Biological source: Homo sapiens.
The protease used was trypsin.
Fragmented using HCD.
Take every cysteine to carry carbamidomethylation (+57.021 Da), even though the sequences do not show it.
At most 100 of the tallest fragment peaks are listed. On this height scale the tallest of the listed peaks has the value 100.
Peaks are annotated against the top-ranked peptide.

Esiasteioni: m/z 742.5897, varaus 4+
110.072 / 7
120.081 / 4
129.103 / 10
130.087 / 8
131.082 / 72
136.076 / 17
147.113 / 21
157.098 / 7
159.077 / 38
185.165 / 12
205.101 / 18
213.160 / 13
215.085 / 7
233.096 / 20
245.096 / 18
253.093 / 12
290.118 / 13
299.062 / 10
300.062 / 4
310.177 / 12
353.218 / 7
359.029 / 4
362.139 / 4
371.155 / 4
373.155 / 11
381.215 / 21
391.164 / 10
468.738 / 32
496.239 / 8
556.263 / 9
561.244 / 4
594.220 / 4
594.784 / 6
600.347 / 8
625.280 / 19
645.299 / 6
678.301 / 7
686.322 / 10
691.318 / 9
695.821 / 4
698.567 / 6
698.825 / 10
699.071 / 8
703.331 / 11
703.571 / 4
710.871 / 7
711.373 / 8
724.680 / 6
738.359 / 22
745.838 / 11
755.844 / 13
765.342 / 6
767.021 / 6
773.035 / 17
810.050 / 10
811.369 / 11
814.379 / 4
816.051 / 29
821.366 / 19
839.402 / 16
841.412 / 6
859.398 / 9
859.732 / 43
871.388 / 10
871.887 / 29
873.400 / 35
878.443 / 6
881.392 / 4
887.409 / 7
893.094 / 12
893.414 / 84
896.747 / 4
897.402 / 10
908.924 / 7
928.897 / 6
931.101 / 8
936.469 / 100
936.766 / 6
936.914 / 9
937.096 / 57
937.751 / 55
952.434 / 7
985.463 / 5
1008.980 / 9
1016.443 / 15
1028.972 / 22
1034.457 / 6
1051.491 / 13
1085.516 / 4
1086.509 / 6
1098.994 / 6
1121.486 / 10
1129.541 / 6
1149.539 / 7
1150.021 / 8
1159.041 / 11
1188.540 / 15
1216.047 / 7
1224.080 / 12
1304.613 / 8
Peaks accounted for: [(147.113, "y_1 +K"), (310.177, "y_2 +Y"), (381.215, "y_3 +A"), (496.239, "y_4 +D"), (625.280, "y_5 +E"), (738.359, "y_6 +I"), (936.469, "y_8 +PT"), (468.738, "y_8^2"), (1051.491, "y_9 +D"), (1188.540, "y_10 +H"), (594.784, "y_10^2"), (765.342, "y_13^2 +PED"), (985.463, "y_16^2 +HRF"), (1028.972, "y_17^2 +S"), (686.322, "y_17^3"), (1085.516, "y_18^2 +I"), (1159.041, "y_19^2 +F"), (773.035, "y_19^3"), (816.051, "y_20^3 +Q(deam)"), (859.732, "y_21^3 +M"), (893.414, "y_22^3 +T"), (937.096, "y_23^3 +M"), (159.077, "b_2 +SA"), (290.118, "b_3 +M"), (391.164, "b_4 +T"), (1016.443, "b_17^2"), (129.103, "y_1-18"), (130.087, "y_1-17"), (1034.457, "y_9-17"), (373.155, "b_4-18"), (881.392, "b_15-18^2"), (131.082, "a_2"), (205.101, "int. MT-28"), (215.085, "int. MT-18"), (233.096, "int. MT"), (253.093, "int. DH"), (362.139, "int. TMQ(deam)"), (556.263, "int. PTIED"), (594.220, "int. PEDHD"), (110.072, "imm. H"), (120.081, "imm. F"), (136.076, "imm. Y")]
Candidate: SAMTMQ(deam)FISHRFPEDHDPTIEDAYK - high
Mods: deamidation on Q6; Formula: C130H191N33O43S2; Theoretical neutral mass: 2966.3215 Da; Share of listed intensity explained: 60%; Organism: Homo sapiens; Observed mass: 2966.330 Da